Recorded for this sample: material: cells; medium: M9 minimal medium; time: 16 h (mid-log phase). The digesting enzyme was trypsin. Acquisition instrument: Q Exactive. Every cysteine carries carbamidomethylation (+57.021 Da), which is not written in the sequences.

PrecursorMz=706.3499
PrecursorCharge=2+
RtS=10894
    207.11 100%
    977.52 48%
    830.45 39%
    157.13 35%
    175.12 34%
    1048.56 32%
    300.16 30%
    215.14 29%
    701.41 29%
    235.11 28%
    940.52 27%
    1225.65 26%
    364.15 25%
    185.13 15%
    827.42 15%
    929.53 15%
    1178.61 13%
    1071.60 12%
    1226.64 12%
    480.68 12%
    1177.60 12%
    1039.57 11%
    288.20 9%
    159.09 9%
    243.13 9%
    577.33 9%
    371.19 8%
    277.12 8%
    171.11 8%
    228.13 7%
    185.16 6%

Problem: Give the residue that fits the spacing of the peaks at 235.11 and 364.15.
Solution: Between the peaks lies a gap of 129.04, matching glutamate (E), for which the residue mass is 129.04.

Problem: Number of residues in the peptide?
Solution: Residues: 11.

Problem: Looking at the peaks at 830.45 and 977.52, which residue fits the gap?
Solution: Difference 147.07, in line with phenylalanine (F) (residue mass 147.07).

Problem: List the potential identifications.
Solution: SFEAFEVQWLR
Reliability: 90%

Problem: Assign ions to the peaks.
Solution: 175.12: y1+, 288.20: y2+, 701.41: y5+, 830.45: y6+, 977.52: y7+, 1048.56: y8+, 1177.60: y9+, 235.11: b2+, 364.15: b3+, 207.11: a2+, 228.13: VQ internal, 277.12: FE internal, 159.09: W immonium, 1178.61: y9+ isotope

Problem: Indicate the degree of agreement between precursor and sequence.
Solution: Since the calculated m/z is 706.3539, the error works out to -5.6 ppm.